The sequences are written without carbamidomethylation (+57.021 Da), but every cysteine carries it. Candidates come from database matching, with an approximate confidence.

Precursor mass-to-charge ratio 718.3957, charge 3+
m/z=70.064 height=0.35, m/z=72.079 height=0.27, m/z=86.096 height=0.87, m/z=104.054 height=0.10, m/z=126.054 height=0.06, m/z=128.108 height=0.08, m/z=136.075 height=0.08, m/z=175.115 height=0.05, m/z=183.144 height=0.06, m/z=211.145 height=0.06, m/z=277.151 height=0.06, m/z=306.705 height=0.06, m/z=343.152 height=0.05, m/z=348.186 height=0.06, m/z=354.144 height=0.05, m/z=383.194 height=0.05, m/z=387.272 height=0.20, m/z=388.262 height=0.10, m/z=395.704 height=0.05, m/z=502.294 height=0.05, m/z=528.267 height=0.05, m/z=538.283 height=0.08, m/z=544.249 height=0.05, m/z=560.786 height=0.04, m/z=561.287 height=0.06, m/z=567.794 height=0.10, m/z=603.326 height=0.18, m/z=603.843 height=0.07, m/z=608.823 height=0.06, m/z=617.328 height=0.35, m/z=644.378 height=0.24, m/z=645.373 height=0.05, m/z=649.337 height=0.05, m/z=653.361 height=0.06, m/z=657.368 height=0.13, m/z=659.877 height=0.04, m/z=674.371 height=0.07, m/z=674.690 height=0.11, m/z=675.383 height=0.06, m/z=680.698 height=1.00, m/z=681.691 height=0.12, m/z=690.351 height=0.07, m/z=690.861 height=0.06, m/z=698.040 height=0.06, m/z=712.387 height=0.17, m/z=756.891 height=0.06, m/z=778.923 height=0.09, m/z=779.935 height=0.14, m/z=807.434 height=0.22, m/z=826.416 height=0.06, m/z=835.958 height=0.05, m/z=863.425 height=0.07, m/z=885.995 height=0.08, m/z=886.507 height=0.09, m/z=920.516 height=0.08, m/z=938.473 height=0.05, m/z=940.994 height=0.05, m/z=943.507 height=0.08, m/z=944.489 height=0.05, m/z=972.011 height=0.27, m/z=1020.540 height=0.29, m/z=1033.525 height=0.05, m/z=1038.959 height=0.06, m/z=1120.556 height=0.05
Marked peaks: no assignments
Top candidate: unassigned
Neutral mass: 2152.165 Da

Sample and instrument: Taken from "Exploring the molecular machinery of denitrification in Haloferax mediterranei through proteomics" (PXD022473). Source species: Haloferax mediterranei ATCC 33500. Conditions of this sample: strain: R-4 (ATCC 33500); material: membrane fraction (detergent micelles); genotype: wild type; treatment: anaerobic with 50 mM nitrate (denitrifying); time: 6 days anaerobic incubation; medium: 20% salt water with 0.5% yeast extract; extract: Triton X-100 solubilised membrane proteins; method: reversed-phase peptide LC, positive ESI QTOF, Auto MS/MS. Protease used: trypsin. Fragmentation was carried out by CID.